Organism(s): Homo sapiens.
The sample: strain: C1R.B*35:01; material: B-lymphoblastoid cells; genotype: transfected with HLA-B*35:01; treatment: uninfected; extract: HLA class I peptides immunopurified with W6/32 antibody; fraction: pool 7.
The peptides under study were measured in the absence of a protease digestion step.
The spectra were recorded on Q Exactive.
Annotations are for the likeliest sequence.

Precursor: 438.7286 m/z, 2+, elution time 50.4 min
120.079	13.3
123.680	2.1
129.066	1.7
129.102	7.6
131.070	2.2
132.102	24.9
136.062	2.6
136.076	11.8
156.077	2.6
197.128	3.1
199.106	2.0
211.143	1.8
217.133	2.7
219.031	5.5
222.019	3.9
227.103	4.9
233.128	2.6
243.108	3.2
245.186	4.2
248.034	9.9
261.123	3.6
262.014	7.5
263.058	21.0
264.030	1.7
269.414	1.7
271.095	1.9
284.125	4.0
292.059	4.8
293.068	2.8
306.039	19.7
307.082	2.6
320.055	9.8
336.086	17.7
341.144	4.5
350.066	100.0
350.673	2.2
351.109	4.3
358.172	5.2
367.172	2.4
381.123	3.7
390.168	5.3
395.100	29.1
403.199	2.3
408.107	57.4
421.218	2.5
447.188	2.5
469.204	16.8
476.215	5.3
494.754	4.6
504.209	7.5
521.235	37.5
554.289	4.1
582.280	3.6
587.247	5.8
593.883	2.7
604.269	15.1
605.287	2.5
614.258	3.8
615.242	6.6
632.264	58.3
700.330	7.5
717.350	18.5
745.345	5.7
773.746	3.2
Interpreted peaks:
132.102: y(1) +L
245.186: y(2) +I
261.123: b(2) +YP
390.168: b(3) +E
447.188: b(4) +G
504.209: b(5) +G
632.264: b(6) +Q
745.345: b(7) +I
614.258: b(6)-H2O
615.242: b(6)-NH3
233.128: a(2)
476.215: a(5)
604.269: a(6)
243.108: int GGQ
284.125: int PEG
341.144: int PEGG
469.204: int PEGGQ
136.076: imm. Y
Potential peptides:
1) YPEGGQIL 0.80
2) YPEGGQLL 0.15
The I/L forms fit the peaks equally well.